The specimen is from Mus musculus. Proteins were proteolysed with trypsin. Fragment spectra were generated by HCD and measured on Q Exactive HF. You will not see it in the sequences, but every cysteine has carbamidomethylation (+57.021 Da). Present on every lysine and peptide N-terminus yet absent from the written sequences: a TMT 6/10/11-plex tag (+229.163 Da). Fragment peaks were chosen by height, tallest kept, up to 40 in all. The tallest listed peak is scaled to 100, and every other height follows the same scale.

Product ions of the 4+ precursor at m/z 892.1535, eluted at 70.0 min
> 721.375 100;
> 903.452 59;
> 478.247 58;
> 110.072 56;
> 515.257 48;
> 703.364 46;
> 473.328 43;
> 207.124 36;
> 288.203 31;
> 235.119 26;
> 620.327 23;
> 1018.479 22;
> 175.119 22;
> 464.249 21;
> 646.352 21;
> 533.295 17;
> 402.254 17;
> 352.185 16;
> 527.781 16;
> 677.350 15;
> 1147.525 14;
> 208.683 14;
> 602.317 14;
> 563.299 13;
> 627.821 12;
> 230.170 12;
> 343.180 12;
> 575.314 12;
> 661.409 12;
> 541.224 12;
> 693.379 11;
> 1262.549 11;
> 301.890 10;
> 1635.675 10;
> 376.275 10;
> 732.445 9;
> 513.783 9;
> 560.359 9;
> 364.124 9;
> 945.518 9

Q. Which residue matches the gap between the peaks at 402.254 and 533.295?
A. Here the gap is 131.041, a match for methionine (M) with its residue mass of 131.040.

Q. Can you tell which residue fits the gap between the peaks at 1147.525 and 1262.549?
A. A residue mass of 115.027, that of aspartate (D), matches the observed gap of 115.024.

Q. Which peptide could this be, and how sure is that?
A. TAMSTPHVAEPAENEHDEQDEN[Deamidated]GAEASAELR (prob. 99%)

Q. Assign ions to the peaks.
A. imm. H 110.072; y1 175.119; internal PH-CO 207.124; intact tag 230.170; internal PH 235.119; y2 288.203; b2 402.254; b7++ 478.247; b8++ 527.781; b3 533.295; internal PAENE 541.224; b9++ 563.299; y5 575.314; b4-H2O 602.317; b4 620.327; b10++ 627.821; y6 646.352; a5 693.379; b5-H2O 703.364; b5 721.375; y9 903.452; y10 1018.479; y11 1147.525; y12 1262.549

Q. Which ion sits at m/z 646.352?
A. You are looking at y6 at m/z 646.352, which corresponds to the last 6 residues (ASAELR), charge 1+.